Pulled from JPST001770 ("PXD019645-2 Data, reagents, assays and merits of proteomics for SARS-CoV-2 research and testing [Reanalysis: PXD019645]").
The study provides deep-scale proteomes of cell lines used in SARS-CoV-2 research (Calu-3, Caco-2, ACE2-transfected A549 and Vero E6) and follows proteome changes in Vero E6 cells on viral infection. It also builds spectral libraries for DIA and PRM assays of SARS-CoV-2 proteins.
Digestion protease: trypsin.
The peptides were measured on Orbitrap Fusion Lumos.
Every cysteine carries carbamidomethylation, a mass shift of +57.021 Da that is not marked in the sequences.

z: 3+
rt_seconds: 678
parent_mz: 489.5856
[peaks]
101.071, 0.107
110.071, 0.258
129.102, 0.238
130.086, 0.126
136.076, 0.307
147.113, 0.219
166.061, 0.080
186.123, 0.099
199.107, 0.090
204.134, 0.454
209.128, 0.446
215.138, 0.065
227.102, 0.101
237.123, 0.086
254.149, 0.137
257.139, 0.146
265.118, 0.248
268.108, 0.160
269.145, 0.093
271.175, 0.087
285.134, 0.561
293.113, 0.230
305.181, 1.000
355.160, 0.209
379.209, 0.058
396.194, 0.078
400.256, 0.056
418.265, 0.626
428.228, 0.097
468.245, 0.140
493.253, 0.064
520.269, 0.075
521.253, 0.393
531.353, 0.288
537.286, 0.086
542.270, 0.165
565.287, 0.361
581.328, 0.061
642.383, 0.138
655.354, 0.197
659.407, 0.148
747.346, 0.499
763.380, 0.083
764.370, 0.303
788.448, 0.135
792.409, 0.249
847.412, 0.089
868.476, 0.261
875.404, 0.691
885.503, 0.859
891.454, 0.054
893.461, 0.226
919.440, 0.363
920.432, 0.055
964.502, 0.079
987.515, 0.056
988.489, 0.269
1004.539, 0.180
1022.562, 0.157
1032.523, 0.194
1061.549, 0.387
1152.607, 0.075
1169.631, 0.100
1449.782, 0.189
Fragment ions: y9 = 1061.55; imm(Y) = 136.08; imm(H) = 110.07; y6 = 792.41; a2 = 265.12; b2 = 293.11; y7 = 893.46; y5 = 655.35; y4 = 542.27; y8 = 964.50; y3 = 379.21
Proposed peptides:
1. YEIPATHLYFGR: firm
Formula: C70H99N17O18
Precursor mass error: -0.3 ppm
Explained intensity: 17%
Bonds covered: 8 of 11
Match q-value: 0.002
Residues whose order the peaks leave open: Y1-E2, F10-R12